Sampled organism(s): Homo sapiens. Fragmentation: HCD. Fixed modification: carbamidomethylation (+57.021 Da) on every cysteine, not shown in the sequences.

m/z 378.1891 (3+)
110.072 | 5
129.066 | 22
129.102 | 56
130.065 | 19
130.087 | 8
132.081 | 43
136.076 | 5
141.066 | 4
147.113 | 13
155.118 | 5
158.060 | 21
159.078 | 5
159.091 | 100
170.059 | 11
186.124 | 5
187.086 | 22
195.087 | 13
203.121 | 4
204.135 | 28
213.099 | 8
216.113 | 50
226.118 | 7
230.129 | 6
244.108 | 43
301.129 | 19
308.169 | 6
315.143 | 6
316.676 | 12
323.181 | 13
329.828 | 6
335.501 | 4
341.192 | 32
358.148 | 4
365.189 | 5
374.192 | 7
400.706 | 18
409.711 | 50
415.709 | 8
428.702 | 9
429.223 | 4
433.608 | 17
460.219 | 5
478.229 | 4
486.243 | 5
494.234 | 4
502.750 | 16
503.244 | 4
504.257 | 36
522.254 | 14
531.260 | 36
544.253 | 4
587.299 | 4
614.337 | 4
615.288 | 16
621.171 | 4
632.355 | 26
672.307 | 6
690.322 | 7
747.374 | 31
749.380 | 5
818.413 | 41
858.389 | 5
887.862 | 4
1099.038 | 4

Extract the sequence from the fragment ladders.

Neutral mass 1131.545 Da (precursor m/z 378.1891, 3+).

y ladder from the C-terminus, baseline water + proton = 19.018:
y1 147.113: +128.095 = K
y2 204.135: +57.022 = G
y3 341.192: +137.057 = H
y4 504.257: +163.065 = Y
y5 632.355: +128.098 = K
y6 747.374: +115.019 = D
y7 818.413: +71.039 = A
Remaining mass between the last y ion and MH+: 314.14 = a gap consistent with Q + W

b ions read from the N-terminal end; the starting point is a proton (1.007):
b(n) 129.066: +128.059 = a gap consistent with Q, or A + G
b(n) 315.143: +186.077 = W

Putting the steps together: {128.059}WADKYHGK. This is not a full sequence.

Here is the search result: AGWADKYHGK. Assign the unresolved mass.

AG accounts for the 128.059 gap (calc. 128.059).
Total: 1131.546 Da calculated, 1131.545 Da from the precursor.

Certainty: near certain
Assigned peaks: 147.113 is y1, 204.135 is y2, 341.192 is y3, 504.257 is y4, 632.355 is y5, 316.676 is y5^2, 747.374 is y6, 374.192 is y6^2, 818.413 is y7, 409.711 is y7^2, 502.750 is y8^2, 335.501 is y8^3, 531.260 is y9^2, 129.066 is b2, 315.143 is b3, 129.102 is y1-H2O, 130.087 is y1-NH3, 186.124 is y2-H2O, 323.181 is y3-H2O, 486.243 is y4-H2O, 308.169 is y5-NH3^2, 365.189 is y6-H2O^2, 400.706 is y7-H2O^2, 494.234 is y8-NH3^2, 522.254 is y9-H2O^2, 195.087 is internal HG, 216.113 is internal GW-CO, 244.108 is internal GW, 301.129 is internal YH, 358.148 is internal YHG, 429.223 is internal KYH, 478.229 is internal ADKY, 544.253 is internal DKYH, 110.072 is imm. H, 136.076 is imm. Y, 159.091 is imm. W